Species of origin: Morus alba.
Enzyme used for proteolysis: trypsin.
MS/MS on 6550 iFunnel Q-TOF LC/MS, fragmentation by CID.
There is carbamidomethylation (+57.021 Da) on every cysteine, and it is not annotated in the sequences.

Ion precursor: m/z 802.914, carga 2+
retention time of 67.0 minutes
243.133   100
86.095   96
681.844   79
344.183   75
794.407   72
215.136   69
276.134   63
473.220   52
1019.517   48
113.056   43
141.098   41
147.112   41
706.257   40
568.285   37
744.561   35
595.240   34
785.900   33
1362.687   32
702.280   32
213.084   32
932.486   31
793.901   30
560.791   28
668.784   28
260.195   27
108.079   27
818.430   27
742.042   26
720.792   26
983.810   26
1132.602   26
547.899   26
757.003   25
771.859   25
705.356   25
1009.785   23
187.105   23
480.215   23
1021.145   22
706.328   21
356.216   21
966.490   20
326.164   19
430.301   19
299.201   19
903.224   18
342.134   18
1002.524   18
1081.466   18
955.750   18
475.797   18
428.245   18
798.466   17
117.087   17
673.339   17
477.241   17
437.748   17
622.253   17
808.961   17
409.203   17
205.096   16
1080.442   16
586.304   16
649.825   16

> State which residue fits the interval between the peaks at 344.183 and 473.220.
The residue matching the gap of 129.037 is glutamate (E), residue mass 129.043.

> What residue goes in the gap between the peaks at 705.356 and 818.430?
The gap comes to 113.074. The residue that fits is leucine or isoleucine (L/I), residue mass 113.084.

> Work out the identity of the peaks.
86.095 (imm. L/I), 147.112 (y1), 215.136 (a2), 243.133 (b2), 260.195 (y2), 344.183 (b3), 430.301 (y4), 473.220 (b4), 586.304 (b5), 673.339 (b6), 681.844 (y12++), 705.356 (y6), 793.901 (p-H2O++), 794.407 (p-NH3++), 818.430 (y7), 932.486 (y8), 1019.517 (y9), 1132.602 (y10), 1362.687 (y12)

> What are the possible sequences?
1) IETELSNICDGILK, probability 99%